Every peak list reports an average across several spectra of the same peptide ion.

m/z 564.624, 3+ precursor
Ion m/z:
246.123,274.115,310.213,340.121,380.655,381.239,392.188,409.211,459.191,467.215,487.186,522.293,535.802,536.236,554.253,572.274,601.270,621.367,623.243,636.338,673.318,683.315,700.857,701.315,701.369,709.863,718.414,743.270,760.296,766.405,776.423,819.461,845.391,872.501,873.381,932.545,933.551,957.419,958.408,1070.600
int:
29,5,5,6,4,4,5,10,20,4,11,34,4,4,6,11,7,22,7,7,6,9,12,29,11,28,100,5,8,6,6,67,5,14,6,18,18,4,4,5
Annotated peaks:
246.123 a2
274.115 b2
310.213 internal PVL
340.121 internal SDH
380.655 b6++
381.239 internal PVLA
392.188 y3-NH3
409.211 y3
467.215 internal DHLT
487.186 internal FSDH
522.293 y4
536.236 b9++
621.367 y5
623.243 b5
636.338 y11++
700.857 y12-H2O++
701.369 y12-NH3++
709.863 y12++
718.414 y6
760.296 b6
766.405 y13++
819.461 y7
845.391 a7
873.381 b7
932.545 y8
933.551 y8 13C
Sequences that fit: {"C(cam)IFSDHLTPVLAYR": 0.99}
Chemical formula: C77H118N20O21S | Backbone bonds with an ion: 10 of 13

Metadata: Species: Zea mays. The fragmentation method was CID.